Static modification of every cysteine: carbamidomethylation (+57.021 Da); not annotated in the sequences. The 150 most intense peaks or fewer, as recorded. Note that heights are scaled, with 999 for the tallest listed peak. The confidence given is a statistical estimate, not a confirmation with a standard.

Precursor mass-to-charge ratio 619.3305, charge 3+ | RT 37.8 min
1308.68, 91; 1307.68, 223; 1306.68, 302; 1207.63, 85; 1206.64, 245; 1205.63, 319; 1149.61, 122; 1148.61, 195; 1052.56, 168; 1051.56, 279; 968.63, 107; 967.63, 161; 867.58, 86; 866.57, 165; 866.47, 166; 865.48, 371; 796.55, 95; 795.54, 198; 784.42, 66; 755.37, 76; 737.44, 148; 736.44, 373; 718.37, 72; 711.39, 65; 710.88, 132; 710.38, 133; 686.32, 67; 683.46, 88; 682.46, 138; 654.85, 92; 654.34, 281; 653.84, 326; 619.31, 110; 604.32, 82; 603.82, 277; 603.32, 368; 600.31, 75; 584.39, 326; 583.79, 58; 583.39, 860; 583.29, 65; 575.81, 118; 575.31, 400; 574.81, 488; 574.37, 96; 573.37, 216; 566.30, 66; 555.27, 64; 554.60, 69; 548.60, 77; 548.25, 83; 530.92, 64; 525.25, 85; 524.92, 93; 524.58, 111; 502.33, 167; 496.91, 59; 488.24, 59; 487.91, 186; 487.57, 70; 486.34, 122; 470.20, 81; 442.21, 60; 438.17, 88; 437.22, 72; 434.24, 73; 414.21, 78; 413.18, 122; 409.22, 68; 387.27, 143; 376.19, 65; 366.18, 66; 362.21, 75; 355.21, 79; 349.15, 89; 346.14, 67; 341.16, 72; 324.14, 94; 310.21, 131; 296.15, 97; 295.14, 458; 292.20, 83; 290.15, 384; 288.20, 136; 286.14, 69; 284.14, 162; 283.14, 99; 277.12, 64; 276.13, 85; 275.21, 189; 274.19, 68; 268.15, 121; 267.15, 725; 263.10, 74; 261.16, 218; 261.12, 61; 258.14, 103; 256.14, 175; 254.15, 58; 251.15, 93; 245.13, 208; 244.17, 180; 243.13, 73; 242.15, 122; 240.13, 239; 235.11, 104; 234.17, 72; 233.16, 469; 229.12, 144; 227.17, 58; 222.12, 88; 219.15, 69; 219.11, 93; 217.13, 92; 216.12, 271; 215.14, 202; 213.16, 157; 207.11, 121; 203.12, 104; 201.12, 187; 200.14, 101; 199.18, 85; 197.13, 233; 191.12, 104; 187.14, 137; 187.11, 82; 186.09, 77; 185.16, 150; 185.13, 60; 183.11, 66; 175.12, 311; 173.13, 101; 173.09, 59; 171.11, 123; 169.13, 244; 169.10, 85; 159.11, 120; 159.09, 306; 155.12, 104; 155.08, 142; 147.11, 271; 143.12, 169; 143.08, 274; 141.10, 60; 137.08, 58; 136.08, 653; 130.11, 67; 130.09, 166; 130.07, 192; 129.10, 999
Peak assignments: 147.11 y1 | 275.21 y2 | 502.33 y4 | 573.37 y5 | 736.44 y6 | 865.48 y7 | 1051.56 y8 | 1148.61 y9 | 574.81 y9++ | 1205.63 y10 | 603.32 y10++ | 1306.68 y11 | 653.84 y11++ | 710.38 y12++ | 143.08 b2 | 290.15 b3 | 437.22 b4 | 129.10 y1-H2O | 130.09 y1-NH3 | 566.30 y9-NH3++ | 409.22 a4 | 341.16 internal GPW | 349.15 internal YAN | 362.21 internal FIT | 366.18 internal AFF | 413.18 internal PWE | 442.21 internal TGPW | 470.20 internal GPWE | 136.08 imm Y | 159.09 imm W | 130.11 y1-H2O M+1 | 137.08 imm Y M+1 | 574.37 y5 M+1 | 575.31 y9++ M+1 | 575.81 y9++ M+2 | 603.82 y10++ M+1 | 604.32 y10++ M+2 | 654.34 y11++ M+1 | 654.85 y11++ M+2 | 710.88 y12++ M+1 | 711.39 y12++ M+2 | 737.44 y6 M+1 | 1052.56 y8 M+1 | 1149.61 y9 M+1 | 1206.64 y10 M+1 | 1207.63 y10 M+2 | 1307.68 y11 M+1 | 1308.68 y11 M+2
Peptide call: AAFFITGPWEYANLKK
Confidence: confident, 99%
Also possible: none
Mods: none
Chemical formula: C91H130N20O22
Intensity explained: 43%
Cleavages seen: 13 of 15
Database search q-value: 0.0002
Taxon: Coprothermobacter proteolyticus
Observed mass: 1854.970 Da

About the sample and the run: Experimental condition: organism: SEM1b microbial consortium (Ruminiclostridium thermocellum, Coprothermobacter proteolyticus, Methanothermobacter thermautotrophicus and others); material: cells from culture; medium: spruce cellulose medium; time: 13 h. Digest: trypsin. Spectra were recorded on Q Exactive using HCD fragmentation.